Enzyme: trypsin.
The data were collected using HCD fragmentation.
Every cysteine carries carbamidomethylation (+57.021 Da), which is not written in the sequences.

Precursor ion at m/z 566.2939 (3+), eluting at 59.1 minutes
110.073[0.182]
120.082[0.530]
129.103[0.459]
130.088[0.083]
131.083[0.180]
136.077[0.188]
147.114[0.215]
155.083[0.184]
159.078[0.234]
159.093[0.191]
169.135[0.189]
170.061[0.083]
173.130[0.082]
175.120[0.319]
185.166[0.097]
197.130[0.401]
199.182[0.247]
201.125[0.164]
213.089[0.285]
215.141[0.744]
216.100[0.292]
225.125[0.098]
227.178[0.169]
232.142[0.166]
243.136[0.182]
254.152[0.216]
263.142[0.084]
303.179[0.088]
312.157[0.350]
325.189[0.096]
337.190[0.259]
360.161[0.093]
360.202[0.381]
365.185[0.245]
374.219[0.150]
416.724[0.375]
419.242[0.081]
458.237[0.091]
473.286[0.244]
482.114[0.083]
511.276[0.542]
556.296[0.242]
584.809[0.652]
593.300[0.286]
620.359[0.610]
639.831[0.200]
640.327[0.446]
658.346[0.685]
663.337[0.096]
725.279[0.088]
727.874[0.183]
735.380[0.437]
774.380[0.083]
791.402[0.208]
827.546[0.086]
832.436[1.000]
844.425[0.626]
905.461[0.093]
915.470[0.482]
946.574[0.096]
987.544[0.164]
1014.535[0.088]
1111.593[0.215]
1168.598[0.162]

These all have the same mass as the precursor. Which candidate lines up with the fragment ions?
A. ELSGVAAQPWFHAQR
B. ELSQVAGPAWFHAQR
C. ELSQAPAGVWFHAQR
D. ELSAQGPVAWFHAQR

Candidate D. The number of matched b and y ions is 8 for A, 10 for B, 10 for C and 15 for D.

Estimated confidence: near certain
Peak identities: 215.14 is a2 | 658.35 is y5 | 584.81 is y10++ | 844.43 is y6 | 511.28 is y4 | 120.08 is imm. F | 915.47 is y7 | 640.33 is y11-NH3++ | 197.13 is int. PV | 312.16 is b3-H2O | 175.12 is y1 | 556.30 is y9++ | 159.08 is int. SA | 254.15 is int. GPV | 1111.59 is y9 | 159.09 is imm. W | 169.14 is int. PV-CO | 155.08 is int. GP | 727.87 is y13++ | 110.07 is imm. H | 243.14 is b2 | 131.08 is int. SA-CO | 201.13 is int. LS | 1168.60 is y10 | 374.22 is y3 | 225.13 is b2-H2O | 325.19 is int. GPVA | 458.24 is y7++ | 1014.54 is y8 | 303.18 is y2 | 173.13 is int. LS-CO